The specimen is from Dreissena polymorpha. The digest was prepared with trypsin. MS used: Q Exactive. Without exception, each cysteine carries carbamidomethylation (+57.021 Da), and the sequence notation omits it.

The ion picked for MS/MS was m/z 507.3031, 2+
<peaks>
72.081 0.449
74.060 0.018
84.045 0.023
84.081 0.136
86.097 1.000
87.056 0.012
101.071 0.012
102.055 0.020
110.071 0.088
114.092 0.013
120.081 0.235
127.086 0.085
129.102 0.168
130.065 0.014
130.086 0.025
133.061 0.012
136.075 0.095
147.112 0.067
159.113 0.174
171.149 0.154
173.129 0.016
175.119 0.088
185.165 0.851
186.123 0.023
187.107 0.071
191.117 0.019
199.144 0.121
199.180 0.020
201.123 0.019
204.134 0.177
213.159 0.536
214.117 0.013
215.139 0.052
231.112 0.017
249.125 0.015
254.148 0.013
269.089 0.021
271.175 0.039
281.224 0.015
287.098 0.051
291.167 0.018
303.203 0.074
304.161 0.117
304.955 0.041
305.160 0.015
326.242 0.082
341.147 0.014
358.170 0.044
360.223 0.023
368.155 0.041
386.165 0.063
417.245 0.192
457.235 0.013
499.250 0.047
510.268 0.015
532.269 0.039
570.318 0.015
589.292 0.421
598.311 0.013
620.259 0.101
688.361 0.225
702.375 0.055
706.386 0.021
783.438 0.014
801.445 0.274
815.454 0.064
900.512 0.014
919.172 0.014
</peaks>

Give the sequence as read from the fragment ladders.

Precursor record: m/z 507.3031 | charge 2+ | neutral mass 1012.592 Da.

Stepping through the y ions from the C-terminus, beginning from water plus a proton (19.018):
y1 147.112: +128.094 = K
y2 204.134: +57.022 = G
y3 303.203: +99.069 = V
y4 360.223: +57.020 = G
y5 417.245: +57.022 = G
y6 532.269: +115.024 = D
y7 589.292: +57.023 = G
y8 688.361: +99.069 = V
y9 801.445: +113.084 = L/I
y10 900.512: +99.067 = V
The whole peptide (MH+) lies 113.09 above the last y ion, matching L/I

b ladder from the N-terminus, baseline proton = 1.007:
b2 213.159: +212.152 = possibly L/I + V (order not shown)
b3 326.242: +113.083 = L/I

With a calculated mass of 1012.592 Da, LVLVGDGGVGK is the matched peptide. The mass differences alone cannot distinguish L from I.

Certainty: confident, 99%
Ions assigned: 147.112 y1, 204.134 y2, 303.203 y3, 360.223 y4, 417.245 y5, 532.269 y6, 589.292 y7, 688.361 y8, 801.445 y9, 900.512 y10, 213.159 b2, 326.242 b3, 129.102 y1-H2O, 130.086 y1-NH3, 186.123 y2-H2O, 187.107 y2-NH3, 783.438 y9-H2O, 185.165 a2, 214.117 int. GGV, 287.098 int. GDGG, 72.081 imm. V, 84.081 imm. K-NH3, 86.097 imm. L/I